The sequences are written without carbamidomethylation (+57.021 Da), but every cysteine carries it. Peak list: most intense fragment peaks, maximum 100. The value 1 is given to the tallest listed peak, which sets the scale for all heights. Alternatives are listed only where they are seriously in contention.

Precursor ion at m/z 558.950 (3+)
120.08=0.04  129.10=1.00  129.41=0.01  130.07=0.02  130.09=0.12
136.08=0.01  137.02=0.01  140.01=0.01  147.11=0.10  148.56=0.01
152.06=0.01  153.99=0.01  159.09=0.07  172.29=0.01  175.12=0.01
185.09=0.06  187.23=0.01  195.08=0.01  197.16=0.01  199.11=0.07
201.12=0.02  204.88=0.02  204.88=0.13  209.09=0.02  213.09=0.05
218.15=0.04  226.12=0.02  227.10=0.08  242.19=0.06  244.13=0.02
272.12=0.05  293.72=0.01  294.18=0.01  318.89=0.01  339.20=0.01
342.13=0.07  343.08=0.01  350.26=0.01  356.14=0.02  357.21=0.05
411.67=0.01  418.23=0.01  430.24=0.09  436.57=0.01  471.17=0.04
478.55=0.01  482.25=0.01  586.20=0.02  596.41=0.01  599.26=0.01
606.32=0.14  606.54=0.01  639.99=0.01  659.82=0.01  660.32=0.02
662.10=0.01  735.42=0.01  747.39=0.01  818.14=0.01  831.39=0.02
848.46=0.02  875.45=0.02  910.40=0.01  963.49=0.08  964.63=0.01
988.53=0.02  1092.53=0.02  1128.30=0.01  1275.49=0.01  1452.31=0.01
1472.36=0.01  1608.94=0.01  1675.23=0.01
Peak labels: y1 (147.11); y2 (294.18); y5 (606.32); y8 (848.46); y9 (963.49); y9 2+ (482.25); y10 (1092.53); y12 2+ (659.82); y13 3+ (478.55); b2 (242.19); b3 (357.21); y1-H2O (129.10); y1-NH3 (130.09); b3-H2O (339.20); DPE internal (342.13); PEE internal (356.14); DPEE internal (471.17); immonium F (120.08); y12 2+ isotope (660.32)
Proposed sequence: IKDPEEDGGKPNTFK (high, 99%)
Mods: none
Chemical formula: C73H115N19O26
Theoretical neutral mass: 1673.8261 Da
Explained intensity: 60%
Bond coverage: 8 of 14
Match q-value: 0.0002
Neutral mass: 1673.828 Da

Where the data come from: Protease for the digest: trypsin. Source instrument: Q Exactive.